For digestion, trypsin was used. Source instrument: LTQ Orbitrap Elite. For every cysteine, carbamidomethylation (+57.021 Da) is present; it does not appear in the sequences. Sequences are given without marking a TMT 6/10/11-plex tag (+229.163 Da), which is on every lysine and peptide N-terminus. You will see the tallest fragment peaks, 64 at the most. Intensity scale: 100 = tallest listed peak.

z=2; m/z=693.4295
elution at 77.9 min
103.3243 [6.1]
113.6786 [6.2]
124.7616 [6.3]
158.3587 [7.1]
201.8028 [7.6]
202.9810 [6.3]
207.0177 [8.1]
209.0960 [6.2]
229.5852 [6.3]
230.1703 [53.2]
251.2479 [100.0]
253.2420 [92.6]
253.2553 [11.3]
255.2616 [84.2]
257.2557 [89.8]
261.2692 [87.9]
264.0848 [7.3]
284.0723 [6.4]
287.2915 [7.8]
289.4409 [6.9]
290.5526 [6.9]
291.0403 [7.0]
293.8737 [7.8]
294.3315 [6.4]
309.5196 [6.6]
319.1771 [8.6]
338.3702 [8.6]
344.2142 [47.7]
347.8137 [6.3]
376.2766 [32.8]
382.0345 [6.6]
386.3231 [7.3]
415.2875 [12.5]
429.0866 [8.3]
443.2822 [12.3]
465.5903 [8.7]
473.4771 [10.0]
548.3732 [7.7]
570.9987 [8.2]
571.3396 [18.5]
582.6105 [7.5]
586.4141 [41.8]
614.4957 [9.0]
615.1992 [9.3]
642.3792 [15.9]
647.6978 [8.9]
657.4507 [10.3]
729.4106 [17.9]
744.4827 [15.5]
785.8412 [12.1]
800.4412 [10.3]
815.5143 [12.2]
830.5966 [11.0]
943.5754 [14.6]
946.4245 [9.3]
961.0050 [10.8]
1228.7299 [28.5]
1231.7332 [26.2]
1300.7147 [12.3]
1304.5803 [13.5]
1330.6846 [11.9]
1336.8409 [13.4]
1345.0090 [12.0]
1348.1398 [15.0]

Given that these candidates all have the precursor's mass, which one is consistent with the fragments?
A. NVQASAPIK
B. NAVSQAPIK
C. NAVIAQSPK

Select A (NVQASAPIK). Number of matched b and y ions: 12 for A, 6 for B and 2 for C.

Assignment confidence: confident, 99%
Annotated peaks:
376.2766,y1+
586.4141,y3+
657.4507,y4+
744.4827,y5+
815.5143,y6+
943.5754,y7+
344.2142,b1+
443.2822,b2+
571.3396,b3+
642.3792,b4+
729.4106,b5+
800.4412,b6+
415.2875,a2+
230.1703,tag ion